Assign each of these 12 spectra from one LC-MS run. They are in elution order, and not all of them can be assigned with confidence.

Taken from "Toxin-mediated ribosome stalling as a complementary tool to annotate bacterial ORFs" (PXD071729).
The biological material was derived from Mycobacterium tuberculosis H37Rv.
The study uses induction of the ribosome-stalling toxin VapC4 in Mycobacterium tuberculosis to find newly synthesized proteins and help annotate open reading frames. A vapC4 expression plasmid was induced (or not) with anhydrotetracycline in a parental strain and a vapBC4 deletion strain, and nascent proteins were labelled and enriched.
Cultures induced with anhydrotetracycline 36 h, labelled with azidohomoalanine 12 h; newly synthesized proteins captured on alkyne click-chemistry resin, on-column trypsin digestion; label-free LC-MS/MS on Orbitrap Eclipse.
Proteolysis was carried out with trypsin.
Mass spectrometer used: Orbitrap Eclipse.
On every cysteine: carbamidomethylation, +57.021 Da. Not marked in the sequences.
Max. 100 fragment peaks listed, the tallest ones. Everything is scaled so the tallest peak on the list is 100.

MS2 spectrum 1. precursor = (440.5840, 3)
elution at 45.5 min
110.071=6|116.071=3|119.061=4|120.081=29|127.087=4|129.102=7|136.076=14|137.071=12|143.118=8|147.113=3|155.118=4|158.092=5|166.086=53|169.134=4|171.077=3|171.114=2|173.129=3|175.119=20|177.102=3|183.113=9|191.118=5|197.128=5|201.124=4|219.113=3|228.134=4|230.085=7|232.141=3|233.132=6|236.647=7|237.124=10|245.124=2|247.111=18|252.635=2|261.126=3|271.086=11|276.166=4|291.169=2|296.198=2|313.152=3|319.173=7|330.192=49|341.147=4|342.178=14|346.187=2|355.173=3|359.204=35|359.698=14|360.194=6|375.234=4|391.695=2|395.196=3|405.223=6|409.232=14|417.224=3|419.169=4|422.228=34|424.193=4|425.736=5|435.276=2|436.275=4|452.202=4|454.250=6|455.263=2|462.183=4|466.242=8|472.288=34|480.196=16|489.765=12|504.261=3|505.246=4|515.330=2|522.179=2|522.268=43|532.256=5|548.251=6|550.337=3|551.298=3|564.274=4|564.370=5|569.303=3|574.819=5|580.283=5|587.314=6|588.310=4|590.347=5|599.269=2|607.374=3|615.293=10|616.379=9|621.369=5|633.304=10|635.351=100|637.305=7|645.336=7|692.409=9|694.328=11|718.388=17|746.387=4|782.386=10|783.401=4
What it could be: {"GLGIAGPGPNGRPR selected as M+1": "60%"}
Ion assignments: {"a_2": 143.118, "y_1-17": 158.092, "b_2": 171.114, "y_1": 175.119, "b_3": 228.134, "y_8-17^2+": 417.224, "y_8^2+": 425.736, "y_9^2+": 454.250, "y_10^2+": 489.765, "y_12^2+": 574.819}

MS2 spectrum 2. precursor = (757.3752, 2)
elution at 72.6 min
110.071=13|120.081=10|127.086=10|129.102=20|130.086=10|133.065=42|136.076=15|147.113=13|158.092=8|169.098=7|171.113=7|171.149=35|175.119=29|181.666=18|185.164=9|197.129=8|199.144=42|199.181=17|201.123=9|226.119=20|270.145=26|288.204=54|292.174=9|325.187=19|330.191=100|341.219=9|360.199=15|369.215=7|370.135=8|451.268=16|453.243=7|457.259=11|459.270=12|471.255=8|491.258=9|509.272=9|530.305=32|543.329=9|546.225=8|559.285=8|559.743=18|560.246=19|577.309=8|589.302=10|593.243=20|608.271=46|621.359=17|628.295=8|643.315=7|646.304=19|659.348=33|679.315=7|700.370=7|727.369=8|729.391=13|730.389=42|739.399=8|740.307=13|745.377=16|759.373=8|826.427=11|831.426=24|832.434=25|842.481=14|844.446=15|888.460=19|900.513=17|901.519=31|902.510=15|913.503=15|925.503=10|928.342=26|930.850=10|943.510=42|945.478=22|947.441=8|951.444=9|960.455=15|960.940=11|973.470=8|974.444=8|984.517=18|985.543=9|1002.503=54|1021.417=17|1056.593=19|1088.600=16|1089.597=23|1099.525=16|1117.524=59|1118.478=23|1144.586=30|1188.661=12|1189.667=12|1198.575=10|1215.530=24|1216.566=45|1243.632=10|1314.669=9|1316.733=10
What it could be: {"VVVPPGMEDDADLR selected as M+1": "99%"}
Modified residues: none
Elemental formula: C64H105N17O23S
Backbone bonds with an ion: 6 of 13
Ion assignments: {"y_1-17": 158.092, "a_2": 171.149, "y_1": 175.119, "b_2": 199.144, "y_2": 288.204, "y_10^2+": 559.743, "y_10^2+ M+1": 560.246, "y_11^2+": 608.271, "y_9": 1021.417, "y_10": 1118.478, "y_11": 1215.530}

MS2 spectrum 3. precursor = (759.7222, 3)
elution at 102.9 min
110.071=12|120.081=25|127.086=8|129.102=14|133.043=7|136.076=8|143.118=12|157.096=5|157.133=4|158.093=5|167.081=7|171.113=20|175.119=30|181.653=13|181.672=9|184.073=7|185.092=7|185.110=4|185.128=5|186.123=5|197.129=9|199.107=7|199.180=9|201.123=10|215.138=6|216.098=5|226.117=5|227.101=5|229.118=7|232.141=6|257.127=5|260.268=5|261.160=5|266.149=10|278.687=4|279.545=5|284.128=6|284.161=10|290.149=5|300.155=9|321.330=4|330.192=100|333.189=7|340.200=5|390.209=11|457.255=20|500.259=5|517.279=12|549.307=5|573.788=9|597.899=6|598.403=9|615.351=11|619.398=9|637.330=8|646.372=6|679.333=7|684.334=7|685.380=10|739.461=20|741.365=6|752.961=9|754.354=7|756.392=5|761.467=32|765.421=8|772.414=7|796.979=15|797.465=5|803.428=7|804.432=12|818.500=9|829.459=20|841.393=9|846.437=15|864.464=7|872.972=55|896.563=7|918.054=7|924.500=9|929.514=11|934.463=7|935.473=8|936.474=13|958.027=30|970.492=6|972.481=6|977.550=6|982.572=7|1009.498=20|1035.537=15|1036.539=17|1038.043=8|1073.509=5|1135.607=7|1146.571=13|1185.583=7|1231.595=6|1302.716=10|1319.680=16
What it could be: {"GSGCGLSGAARPVEGGLLISFDR selected as M+1": "99%"}
Modified residues: only the fixed ones
Elemental formula: C96H158N30O32S
Backbone bonds with an ion: 11 of 22
Ion assignments: {"F immonium": 120.081, "C(cam) immonium": 133.043, "y_1-17": 158.093, "y_1": 175.119, "b_3-18": 184.073, "SGA internal": 216.098, "y_2": 290.149, "y_5": 637.330, "y_14^2+": 765.421, "y_16^2+": 829.459, "y_17-17^2+": 864.464, "y_17^2+": 872.972, "y_18^2+": 929.514, "y_19^2+": 958.027, "y_9": 977.550, "y_20^2+": 1038.043, "y_12": 1302.716}

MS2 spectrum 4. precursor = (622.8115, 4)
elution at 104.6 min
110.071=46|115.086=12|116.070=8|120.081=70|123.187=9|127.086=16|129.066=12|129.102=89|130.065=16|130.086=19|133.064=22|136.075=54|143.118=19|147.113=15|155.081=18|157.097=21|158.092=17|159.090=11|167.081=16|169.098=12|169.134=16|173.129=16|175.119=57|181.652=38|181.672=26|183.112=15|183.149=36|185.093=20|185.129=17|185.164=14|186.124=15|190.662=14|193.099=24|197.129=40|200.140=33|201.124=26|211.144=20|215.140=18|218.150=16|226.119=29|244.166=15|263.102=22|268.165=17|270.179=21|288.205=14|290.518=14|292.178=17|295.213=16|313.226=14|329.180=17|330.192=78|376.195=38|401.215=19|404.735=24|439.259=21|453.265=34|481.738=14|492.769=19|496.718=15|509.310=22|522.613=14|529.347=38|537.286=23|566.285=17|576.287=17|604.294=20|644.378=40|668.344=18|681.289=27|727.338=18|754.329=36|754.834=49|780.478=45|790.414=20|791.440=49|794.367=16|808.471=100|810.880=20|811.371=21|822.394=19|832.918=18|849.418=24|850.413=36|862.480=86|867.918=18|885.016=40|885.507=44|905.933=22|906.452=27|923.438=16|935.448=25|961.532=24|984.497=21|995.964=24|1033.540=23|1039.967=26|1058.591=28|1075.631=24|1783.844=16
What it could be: {"AKLPSGAELLFCQHHANEHEAK selected as M+1": "90%"}
Modified residues: only the fixed ones
Elemental formula: C108H167N33O33S
Backbone bonds with an ion: 8 of 21
Ion assignments: {"H immonium": 110.071, "F immonium": 120.081, "y_1-18": 129.102, "y_1-17": 130.086, "y_1": 147.113, "b_2-17": 183.112, "b_4-17^2+": 197.129, "b_2": 200.140, "y_2-17": 201.124, "y_2": 218.150, "b_3-18": 295.213, "b_3": 313.226, "y_3-18": 329.180, "y_6": 727.338, "y_12^2+": 754.329, "y_12^2+ M+1": 754.834, "y_13^2+": 810.880, "y_17^2+": 995.964}

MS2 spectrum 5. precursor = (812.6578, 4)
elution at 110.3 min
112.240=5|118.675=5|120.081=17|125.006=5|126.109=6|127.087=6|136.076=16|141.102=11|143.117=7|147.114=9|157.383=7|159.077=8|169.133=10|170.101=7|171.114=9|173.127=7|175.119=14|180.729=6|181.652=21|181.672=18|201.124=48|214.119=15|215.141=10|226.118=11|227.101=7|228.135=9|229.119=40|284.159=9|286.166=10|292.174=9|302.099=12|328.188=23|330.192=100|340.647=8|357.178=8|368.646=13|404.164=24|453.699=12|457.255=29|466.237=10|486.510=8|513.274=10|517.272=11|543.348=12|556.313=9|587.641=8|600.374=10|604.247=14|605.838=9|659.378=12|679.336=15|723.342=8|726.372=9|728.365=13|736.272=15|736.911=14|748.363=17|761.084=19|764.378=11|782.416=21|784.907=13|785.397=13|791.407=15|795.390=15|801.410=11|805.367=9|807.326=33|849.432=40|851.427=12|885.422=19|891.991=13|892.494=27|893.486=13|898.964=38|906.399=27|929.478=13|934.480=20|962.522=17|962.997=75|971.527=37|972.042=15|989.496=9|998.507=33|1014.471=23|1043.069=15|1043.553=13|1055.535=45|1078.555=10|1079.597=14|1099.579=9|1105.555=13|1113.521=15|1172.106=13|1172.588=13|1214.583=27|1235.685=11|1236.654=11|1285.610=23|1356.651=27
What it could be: {"SHHAGMDAVGEDVGTPTIHVN[+0.9840]GVAFFGPVLSK": "55%", "SHHAGMDAVGEDVGTPTIHVNGVAFFGPVLSK selected as M+1": "20%"}
The 1 Da shift has two readings: isotope or deamidation.
Ion assignments (first sequence): {"F immonium": 120.081, "y_1": 147.114, "y_4-17^2+": 215.141, "AVG internal": 228.135, "y_6-17^2+": 292.174, "GED internal": 302.099, "AVGE internal": 357.178, "b_7^2+": 368.646, "b_8^2+": 404.164, "b_9^2+": 453.699, "y_5": 543.348, "y_6": 600.374, "b_12^2+": 604.247, "b_7": 736.272, "y_14^2+": 736.911, "b_8": 807.326, "y_17^2+": 892.494, "b_9": 906.399, "y_19-18^2+": 962.522, "y_19-17^2+": 962.997, "y_19^2+": 971.527, "y_21^2+": 1078.555, "y_12": 1236.654}

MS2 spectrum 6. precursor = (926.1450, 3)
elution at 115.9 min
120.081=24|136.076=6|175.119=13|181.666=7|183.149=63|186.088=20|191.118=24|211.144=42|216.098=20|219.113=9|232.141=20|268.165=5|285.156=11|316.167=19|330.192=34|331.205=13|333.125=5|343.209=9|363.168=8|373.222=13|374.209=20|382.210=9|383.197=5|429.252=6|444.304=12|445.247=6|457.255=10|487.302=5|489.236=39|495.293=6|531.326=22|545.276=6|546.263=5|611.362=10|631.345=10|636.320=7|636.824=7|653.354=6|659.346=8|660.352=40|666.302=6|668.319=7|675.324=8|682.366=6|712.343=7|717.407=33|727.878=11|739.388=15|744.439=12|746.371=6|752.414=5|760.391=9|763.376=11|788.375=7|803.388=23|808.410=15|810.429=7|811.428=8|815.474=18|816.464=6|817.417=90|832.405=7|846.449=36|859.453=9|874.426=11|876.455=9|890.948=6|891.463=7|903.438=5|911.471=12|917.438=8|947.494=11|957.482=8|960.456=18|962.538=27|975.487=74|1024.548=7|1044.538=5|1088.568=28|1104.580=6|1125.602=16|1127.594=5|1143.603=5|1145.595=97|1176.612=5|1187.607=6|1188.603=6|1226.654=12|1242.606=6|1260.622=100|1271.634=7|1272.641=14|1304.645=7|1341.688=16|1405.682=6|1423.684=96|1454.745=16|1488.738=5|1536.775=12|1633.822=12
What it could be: {"NHYLAAVYRTDLADRVDTLVGAGER selected as M+1": "35%"}
Ion assignments: {"Y immonium": 136.076, "y_1": 175.119, "y_5": 489.236, "y_14-17^2+": 727.878, "y_19-18^2+": 1044.538, "b_9": 1088.568, "b_11": 1304.645, "y_13-17": 1341.688, "y_14-17": 1454.745, "b_13": 1488.738}

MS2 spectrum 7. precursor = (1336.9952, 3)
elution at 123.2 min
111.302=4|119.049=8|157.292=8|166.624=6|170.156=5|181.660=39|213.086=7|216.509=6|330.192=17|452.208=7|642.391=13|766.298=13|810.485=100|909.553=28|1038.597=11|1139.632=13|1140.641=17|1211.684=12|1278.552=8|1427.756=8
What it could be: {"VAPDGVTVTMFEGLGDLPFYNEDIDTATEVPAPVSALR selected as M+2": "60%"}
Ion assignments: {"PD internal": 213.086, "y_6": 642.391, "y_8": 810.485, "y_9": 909.553, "y_10": 1038.597}

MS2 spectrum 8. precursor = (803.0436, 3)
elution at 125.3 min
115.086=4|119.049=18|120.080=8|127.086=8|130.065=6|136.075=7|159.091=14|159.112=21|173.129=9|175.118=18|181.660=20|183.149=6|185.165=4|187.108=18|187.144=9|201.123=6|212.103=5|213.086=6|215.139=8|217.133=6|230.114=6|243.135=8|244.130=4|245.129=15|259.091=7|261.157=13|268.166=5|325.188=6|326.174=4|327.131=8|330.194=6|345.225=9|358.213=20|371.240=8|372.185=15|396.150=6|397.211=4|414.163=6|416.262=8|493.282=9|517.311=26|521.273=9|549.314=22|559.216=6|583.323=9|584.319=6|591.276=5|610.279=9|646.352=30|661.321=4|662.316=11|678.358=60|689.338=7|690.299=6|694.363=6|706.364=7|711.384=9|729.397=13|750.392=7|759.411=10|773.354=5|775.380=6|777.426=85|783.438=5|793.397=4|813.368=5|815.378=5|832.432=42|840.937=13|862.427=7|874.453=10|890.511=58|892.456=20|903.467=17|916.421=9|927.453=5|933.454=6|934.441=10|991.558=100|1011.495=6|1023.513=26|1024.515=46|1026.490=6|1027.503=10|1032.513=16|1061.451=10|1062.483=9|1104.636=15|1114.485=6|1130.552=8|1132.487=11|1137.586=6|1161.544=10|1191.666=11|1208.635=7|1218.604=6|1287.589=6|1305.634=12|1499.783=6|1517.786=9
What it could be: {"AASLLDEDMDALEEAWETAGLR selected as M+1": "99%"}
Modified residues: none
Elemental formula: C102H160N26O39S
Backbone bonds with an ion: 13 of 21
Ion assignments: {"a_2": 115.086, "W immonium": 159.091, "y_1": 175.118, "b_3-18": 212.103, "b_3": 230.114, "b_4-18": 325.188, "y_3": 345.225, "y_4": 416.262, "y_5": 517.311, "y_6": 646.352, "b_8": 815.378, "y_7": 832.432, "y_8": 903.467, "y_9": 1032.513, "b_10": 1061.451, "b_11-18": 1114.485, "b_11": 1132.487, "y_10": 1161.544}

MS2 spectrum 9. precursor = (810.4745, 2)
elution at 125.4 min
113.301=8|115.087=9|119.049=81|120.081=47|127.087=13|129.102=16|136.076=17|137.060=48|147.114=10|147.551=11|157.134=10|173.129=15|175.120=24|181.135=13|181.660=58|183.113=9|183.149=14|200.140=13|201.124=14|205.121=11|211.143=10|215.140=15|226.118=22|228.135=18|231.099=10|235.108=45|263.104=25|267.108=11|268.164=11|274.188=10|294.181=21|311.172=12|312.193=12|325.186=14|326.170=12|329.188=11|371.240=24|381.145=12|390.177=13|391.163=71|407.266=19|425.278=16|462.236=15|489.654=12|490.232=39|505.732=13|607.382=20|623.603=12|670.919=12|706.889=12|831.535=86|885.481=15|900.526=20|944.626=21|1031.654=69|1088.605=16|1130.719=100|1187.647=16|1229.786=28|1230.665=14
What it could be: {"N[+0.9840]FQVVSIPTLILFK": "98%"}
Modified residues: deamidation on N1
Elemental formula: C79H126N16O20
Backbone bonds with an ion: 9 of 13
Ion assignments: {"F immonium": 120.081, "y_1-18": 129.102, "y_1": 147.114, "SI-28 internal": 173.129, "SI-18 internal": 183.113, "IP-28 internal": 183.149, "QV-28 internal": 200.140, "SI internal": 201.124, "IP internal": 211.143, "TL internal": 215.140, "QV internal": 228.135, "a_2": 235.108, "b_2": 263.104, "y_2": 294.181, "IPT internal": 312.193, "b_3": 391.163, "y_3": 407.266, "IPTL internal": 425.278, "a_4": 462.236, "b_4": 490.232, "y_12-17^2+": 670.919, "y_7": 831.535, "y_8": 944.626, "y_9": 1031.654, "y_10": 1130.719, "y_11": 1229.786}

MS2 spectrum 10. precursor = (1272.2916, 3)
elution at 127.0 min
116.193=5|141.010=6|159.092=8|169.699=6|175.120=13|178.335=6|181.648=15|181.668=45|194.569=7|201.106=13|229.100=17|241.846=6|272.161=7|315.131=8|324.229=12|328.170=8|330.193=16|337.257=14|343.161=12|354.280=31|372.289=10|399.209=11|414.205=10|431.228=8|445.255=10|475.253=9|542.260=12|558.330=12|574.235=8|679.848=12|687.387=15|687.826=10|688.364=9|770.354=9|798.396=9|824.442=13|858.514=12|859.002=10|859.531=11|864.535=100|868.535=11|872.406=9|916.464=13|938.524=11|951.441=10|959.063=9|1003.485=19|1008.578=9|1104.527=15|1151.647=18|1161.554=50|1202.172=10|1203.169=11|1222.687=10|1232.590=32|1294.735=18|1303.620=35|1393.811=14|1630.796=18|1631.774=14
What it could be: {"AINDCPVVIDFIVGADAQVWPMVAAGTSNDEIQAAR selected as M+1": "90%"}
Modified residues: only the fixed ones
Elemental formula: C166H261N45O54S2
Backbone bonds with an ion: 14 of 35
Ion assignments: {"W immonium": 159.092, "y_1": 175.120, "DAQ internal": 315.131, "PMV internal": 328.170, "IND internal": 343.161, "PMVA internal": 399.209, "b_4": 414.205, "y_4": 445.255, "y_5": 558.330, "b_5": 574.235, "y_6": 687.387, "b_7": 770.354, "y_8": 916.464, "y_9": 1003.485, "y_10": 1104.527, "y_11": 1161.554, "y_12": 1232.590, "y_13": 1303.620, "y_16": 1630.796}

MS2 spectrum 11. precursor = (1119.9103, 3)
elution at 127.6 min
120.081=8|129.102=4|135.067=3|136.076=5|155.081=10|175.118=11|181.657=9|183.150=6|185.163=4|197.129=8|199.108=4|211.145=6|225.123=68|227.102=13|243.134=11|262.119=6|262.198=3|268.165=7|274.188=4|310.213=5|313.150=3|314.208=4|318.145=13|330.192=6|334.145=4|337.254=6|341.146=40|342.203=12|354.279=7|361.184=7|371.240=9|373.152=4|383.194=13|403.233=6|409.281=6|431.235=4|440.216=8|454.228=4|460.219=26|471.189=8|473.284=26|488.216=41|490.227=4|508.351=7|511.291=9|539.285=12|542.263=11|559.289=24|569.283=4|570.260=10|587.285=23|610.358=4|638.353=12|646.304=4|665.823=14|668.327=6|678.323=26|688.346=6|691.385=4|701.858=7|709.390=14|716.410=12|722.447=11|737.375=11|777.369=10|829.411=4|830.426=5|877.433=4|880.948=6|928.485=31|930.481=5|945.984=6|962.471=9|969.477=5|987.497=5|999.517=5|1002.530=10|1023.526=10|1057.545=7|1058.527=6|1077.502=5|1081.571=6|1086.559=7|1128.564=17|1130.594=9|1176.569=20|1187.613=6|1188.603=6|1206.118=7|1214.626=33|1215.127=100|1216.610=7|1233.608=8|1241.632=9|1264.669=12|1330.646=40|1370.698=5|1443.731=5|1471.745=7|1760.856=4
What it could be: {"LCDAFGIPLVVVVDVPGYLPGVDQEW[+31.9898]GGVVR": "35%"}
Ion assignments: {"F immonium": 120.081, "Y immonium": 136.076, "y_1": 175.118, "y_2": 274.188, "y_12^2+": 665.823, "y_6-17": 688.346, "b_7": 777.369, "y_16^2+": 880.948, "y_17^2+": 930.481, "y_8": 962.471, "b_9-18": 969.477, "b_9": 987.497, "y_9": 1077.502, "b_10": 1086.559, "y_10": 1176.569, "y_11": 1233.608, "y_12": 1330.646, "y_13": 1443.731, "y_16": 1760.856}

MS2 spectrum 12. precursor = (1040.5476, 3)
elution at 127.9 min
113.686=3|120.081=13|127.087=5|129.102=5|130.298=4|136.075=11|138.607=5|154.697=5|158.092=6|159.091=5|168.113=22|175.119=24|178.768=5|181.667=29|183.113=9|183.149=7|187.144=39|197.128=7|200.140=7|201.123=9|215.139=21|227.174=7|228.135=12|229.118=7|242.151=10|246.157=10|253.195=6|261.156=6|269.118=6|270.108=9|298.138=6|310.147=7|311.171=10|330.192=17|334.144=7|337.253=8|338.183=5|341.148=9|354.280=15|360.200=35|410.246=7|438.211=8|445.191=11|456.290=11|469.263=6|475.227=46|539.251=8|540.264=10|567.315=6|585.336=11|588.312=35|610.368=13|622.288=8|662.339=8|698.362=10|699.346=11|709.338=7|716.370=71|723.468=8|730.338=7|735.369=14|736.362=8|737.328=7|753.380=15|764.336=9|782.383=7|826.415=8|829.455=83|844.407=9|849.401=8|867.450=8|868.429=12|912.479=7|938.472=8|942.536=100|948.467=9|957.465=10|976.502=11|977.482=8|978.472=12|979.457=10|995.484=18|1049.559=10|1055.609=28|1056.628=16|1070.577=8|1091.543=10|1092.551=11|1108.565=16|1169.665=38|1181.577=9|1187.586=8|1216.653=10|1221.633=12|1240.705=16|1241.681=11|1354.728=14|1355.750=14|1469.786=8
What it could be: {"IIEDLRAQIFANTVDNARIVLQIDNAR and a calcium ion in place of two protons (+37.947 Da), position not fixed by the fragments": "40%"}
Ion assignments: {"F immonium": 120.081, "y_1-17": 158.092, "y_1": 175.119, "b_2": 227.174, "y_2": 246.157, "y_3": 360.200, "y_4": 475.227, "y_5": 588.312, "y_6-18": 698.362, "y_6-17": 699.346, "y_6": 716.370, "b_13-18^2+": 753.380, "y_7": 829.455, "b_8": 977.482, "y_24-18^2+": 1354.728}